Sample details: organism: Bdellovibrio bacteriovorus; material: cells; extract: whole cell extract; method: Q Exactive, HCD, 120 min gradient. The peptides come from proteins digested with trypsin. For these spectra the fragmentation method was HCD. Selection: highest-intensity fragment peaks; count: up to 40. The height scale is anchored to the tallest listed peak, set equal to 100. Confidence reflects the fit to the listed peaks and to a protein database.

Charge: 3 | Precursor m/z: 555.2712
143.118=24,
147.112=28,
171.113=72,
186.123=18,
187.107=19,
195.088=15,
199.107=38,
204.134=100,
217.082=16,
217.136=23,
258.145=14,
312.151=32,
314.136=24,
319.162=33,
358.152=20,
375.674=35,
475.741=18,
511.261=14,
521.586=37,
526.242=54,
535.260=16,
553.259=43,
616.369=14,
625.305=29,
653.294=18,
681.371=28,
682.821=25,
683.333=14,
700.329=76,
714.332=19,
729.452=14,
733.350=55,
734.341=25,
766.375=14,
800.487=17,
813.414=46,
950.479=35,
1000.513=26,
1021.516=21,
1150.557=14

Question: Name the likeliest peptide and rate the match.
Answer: TPTDVEAHLFSFDGK
Posterior probability: 0.99

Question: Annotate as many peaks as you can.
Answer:
204.134  y2
700.329  y6
171.113  a2
733.350  y13 2+
813.414  y7
553.259  y5
199.107  b2
521.586  y14 3+
950.479  y8
319.162  y3
625.305  y11 2+
147.112  y1
682.821  y12 2+
314.136  internal-PTD
1021.516  y9
187.107  y2-NH3
714.332  b7
475.741  y8 2+
186.123  y2-H2O
217.082  internal-TD
535.260  y5-H2O
511.261  y9 2+
1150.557  y10
Looks chimeric with: GHYPAPLQALEVIQK (3+), giving b2 195.088, b3 358.152, b5 526.242, y5 616.369, y6 729.452, y7 800.487